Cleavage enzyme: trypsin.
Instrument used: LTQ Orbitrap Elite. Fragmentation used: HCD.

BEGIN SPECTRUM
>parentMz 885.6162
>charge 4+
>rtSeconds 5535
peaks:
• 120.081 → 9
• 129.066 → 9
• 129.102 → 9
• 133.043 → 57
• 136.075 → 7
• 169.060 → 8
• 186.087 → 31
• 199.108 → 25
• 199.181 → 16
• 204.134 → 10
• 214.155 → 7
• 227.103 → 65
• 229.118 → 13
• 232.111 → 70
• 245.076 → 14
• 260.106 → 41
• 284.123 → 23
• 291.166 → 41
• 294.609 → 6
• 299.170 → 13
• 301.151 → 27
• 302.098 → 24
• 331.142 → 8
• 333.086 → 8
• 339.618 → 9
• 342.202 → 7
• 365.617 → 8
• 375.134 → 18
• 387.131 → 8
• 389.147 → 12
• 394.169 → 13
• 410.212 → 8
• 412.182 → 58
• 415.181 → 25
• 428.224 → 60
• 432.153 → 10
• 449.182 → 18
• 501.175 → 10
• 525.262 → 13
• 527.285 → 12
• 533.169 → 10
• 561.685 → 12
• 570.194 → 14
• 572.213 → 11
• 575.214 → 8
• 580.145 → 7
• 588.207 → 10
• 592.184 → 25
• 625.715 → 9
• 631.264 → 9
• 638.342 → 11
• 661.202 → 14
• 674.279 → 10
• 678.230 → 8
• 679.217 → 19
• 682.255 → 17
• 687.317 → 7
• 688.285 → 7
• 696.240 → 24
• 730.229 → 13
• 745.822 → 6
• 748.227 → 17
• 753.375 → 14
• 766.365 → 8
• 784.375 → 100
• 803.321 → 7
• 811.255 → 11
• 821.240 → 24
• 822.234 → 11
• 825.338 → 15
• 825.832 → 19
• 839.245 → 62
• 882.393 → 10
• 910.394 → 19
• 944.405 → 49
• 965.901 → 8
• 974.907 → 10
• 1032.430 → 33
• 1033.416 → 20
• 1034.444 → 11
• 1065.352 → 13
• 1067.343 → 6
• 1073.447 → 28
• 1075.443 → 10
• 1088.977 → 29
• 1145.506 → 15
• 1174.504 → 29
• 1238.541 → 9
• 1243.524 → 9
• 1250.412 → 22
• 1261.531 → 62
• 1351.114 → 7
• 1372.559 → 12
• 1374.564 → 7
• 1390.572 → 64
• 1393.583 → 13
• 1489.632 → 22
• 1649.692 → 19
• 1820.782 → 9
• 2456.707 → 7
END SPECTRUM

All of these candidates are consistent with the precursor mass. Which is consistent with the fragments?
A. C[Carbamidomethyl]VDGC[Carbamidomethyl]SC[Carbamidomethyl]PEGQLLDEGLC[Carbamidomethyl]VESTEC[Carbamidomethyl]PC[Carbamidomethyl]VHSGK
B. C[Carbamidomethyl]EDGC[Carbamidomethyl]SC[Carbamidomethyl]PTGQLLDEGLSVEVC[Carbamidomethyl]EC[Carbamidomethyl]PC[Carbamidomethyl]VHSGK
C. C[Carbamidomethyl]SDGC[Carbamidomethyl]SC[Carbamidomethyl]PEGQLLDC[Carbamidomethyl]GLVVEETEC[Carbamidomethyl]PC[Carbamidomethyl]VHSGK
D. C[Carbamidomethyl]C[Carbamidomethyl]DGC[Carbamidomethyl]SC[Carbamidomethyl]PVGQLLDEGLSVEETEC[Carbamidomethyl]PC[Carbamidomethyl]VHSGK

Answer: A
Match counts for b and y ions: 29 for A, 9 for B, 10 for C and 9 for D.

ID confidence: 99%
Peak labels: {"y1-18": 129.102, "a1": 133.043, "GQ internal": 186.087, "PE-28 internal": 199.108, "y2": 204.134, "PE internal": 227.103, "LD internal": 229.118, "a2": 232.111, "DE internal": 245.076, "b2": 260.106, "PEG internal": 284.123, "y3": 291.166, "GQL internal": 299.170, "DEG internal": 302.098, "GLC[Carbamidomethyl] internal": 331.142, "DGC[Carbamidomethyl] internal": 333.086, "LLD internal": 342.202, "b3": 375.134, "C[Carbamidomethyl]PE internal": 387.131, "C[Carbamidomethyl]VE internal": 389.147, "y4-18": 410.212, "PEGQ internal": 412.182, "LDEG internal": 415.181, "y4": 428.224, "b4": 432.153, "y5": 527.285, "b5": 592.184, "y11^2": 631.264, "b6-18": 661.202, "b6": 679.217, "y6": 687.317, "y7-18": 766.365, "y7": 784.375, "a7": 811.255, "b7-18": 821.240, "y14^2": 825.338, "b7": 839.245, "y16^2": 910.394, "y8": 944.405, "y17-18^2": 965.901, "y17^2": 974.907, "y18^2": 1032.430, "b9": 1065.352, "y9": 1073.447, "y19^2": 1088.977, "y20^2": 1145.506, "y10": 1174.504, "y11-18": 1243.524, "b11": 1250.412, "y11": 1261.531, "y24^2": 1351.114, "y12-18": 1372.559, "y12": 1390.572, "y13": 1489.632, "y14": 1649.692}